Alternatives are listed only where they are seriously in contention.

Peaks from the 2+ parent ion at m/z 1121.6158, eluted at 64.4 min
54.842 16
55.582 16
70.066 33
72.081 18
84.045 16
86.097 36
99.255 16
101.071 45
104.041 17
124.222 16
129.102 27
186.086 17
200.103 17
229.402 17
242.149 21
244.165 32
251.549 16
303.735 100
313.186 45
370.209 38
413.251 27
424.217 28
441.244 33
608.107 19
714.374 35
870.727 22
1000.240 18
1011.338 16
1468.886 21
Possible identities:
  ALQGALGGFVSNANALIATQTPK (60%)
Annotated peaks: y2 +PK at 244.17, b3 +ALQ at 313.19, b4 +G at 370.21, b5 +A at 441.24, y1-H2O at 129.10, b5-NH3 at 424.22, a5 at 413.25, int(GAL) at 242.15, imm(P) at 70.07, imm(V) at 72.08, imm(Q-NH3) at 84.05, imm(L/I) at 86.10, imm(Q) at 101.07

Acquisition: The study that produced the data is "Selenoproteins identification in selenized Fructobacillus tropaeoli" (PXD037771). The sample under study is from Fructobacillus tropaeoli. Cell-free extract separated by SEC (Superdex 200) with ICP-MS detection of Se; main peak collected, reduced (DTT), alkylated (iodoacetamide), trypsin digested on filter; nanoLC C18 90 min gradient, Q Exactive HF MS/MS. Proteins were subjected to digestion with trypsin. Fragment spectra were generated by HCD and measured on Q Exactive HF.